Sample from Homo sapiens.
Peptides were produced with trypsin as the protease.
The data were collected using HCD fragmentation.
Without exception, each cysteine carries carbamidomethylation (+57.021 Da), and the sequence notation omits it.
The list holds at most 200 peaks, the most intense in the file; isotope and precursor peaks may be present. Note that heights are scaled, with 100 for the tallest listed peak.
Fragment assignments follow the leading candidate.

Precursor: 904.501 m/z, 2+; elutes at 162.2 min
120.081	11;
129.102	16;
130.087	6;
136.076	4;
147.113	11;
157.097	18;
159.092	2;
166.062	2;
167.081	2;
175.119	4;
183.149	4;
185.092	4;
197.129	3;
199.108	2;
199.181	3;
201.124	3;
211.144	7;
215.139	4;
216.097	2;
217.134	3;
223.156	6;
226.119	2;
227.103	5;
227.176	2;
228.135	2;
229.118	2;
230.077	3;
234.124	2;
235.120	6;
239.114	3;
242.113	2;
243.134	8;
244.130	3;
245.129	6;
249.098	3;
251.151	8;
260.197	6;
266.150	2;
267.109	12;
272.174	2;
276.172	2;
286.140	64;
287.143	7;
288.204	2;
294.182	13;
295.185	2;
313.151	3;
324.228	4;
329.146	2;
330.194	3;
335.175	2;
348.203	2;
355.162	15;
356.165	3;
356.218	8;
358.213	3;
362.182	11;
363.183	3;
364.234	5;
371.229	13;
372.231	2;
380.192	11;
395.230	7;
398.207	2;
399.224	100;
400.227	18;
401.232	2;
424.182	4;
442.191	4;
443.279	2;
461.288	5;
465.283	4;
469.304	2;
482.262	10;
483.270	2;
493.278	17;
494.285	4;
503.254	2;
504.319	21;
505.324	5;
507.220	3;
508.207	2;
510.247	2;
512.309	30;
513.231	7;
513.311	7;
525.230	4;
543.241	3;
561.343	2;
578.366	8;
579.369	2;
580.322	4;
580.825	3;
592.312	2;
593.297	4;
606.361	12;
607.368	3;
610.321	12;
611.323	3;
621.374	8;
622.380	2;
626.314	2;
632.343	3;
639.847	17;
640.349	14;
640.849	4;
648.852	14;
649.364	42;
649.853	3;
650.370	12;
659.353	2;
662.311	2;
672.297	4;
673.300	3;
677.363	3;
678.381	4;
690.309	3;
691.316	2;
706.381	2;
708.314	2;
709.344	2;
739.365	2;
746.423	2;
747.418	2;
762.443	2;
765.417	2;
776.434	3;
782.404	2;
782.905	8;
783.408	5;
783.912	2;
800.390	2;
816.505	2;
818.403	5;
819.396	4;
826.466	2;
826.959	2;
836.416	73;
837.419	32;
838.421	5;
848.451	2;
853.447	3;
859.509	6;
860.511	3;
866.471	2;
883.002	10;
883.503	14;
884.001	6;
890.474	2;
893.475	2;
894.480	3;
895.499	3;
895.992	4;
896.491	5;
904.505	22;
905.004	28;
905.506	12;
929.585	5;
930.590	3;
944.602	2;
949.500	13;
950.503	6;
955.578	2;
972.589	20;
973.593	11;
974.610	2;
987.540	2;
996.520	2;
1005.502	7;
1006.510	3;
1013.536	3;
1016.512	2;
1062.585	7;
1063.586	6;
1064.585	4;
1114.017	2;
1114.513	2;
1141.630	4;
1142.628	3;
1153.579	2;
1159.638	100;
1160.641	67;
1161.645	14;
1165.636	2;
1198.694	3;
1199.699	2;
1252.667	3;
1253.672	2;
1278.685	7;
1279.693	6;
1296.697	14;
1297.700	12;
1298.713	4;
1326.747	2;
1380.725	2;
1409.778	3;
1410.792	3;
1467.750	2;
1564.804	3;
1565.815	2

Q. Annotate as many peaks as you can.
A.
- 120.08: imm(F)
- 129.10: a1+
- 130.09: y1-NH3+
- 147.11: y1+
- 157.10: b1+
- 183.15: internal PI-CO
- 199.11: internal PE-CO
- 199.18: internal LL-CO
- 211.14: internal PI
- 215.14: internal EL-CO
- 216.10: internal QS
- 223.16: internal LH-CO
- 227.10: internal PE
- 227.18: internal LL
- 235.12: internal HP
- 243.13: internal EL
- 251.15: internal LH
- 276.17: y2-H2O+
- 286.14: b2+
- 287.14: b2+ isotope
- 294.18: y2+
- 295.19: y2+ isotope
- 324.23: internal PII
- 348.20: internal LHP
- 355.16: internal PEQ
- 356.17: internal PEQ isotope
- 356.22: internal ELL
- 364.23: internal LLH
- 371.23: a3+
- 372.23: a3+ isotope
- 395.23: y3+
- 399.22: b3+
- 400.23: b3+ isotope
- 401.23: b3+ 2nd isotope
- 442.19: internal PEQS
- 461.29: internal LLHP
- 482.26: y4+
- 483.27: y4+ isotope
- 493.28: internal ELLH
- 494.29: internal ELLH isotope
- 512.31: b4+
- 513.31: b4+ isotope
- 543.24: internal PEQST
- 580.32: y10++
- 580.83: y10++ isotope
- 592.31: y5-H2O+
- 593.30: y5-NH3+
- 610.32: y5+
- 611.32: y5+ isotope
- 621.37: a5+
- 622.38: a5+ isotope
- 639.85: y11-H2O++
- 640.35: y11-H2O++ isotope
- 640.85: y11-H2O++ 2nd isotope
- 648.85: y11++
- 649.36: b5+
- 650.37: b5+ isotope
- 678.38: internal PIIPEQ
- 690.31: internal PEQSTF
- 691.32: internal PEQSTF isotope
- 739.37: y6+
- 746.42: b6+
- 818.40: y7-H2O+
- 819.40: y7-NH3+
- 836.42: y7+
- 837.42: y7+ isotope
- 838.42: y7+ 2nd isotope
- 859.51: b7+
- 860.51: b7+ isotope
- 895.50: prec-H2O++
- 895.99: prec-NH3++
- 896.49: prec-NH3++ isotope
- 904.51: prec++
- 905.00: prec++ isotope
- 905.51: prec++ 2nd isotope
- 949.50: y8+
- 950.50: y8+ isotope
- 972.59: b8+
- 973.59: b8+ isotope
- 1062.59: y9+
- 1063.59: y9+ isotope
- 1064.59: y9+ 2nd isotope
- 1141.63: y10-H2O+
- 1142.63: y10-H2O+ isotope
- 1159.64: y10+
- 1160.64: y10+ isotope
- 1161.65: y10+ 2nd isotope
- 1198.69: b10+
- 1199.70: b10+ isotope
- 1278.69: y11-H2O+
- 1279.69: y11-H2O+ isotope
- 1296.70: y11+
- 1297.70: y11+ isotope
- 1298.71: y11+ 2nd isotope
- 1326.75: b11+
- 1409.78: y12+
- 1410.79: y12+ isotope

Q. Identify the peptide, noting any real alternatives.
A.
- (carb)-LELLHPIIPEQSTFK (prob. 0.99)

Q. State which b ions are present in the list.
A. b1, b2, b3, b4, b5, b6, b7, b8, b10 and b11.

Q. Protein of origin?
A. Protein SGT1 homolog (SUGT1, Q9Y2Z0), residues 222 to 236.

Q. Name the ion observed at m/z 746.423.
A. m/z 746.423 corresponds to b6+, i.e. the first 6 residues (LELLHP), charge 1+.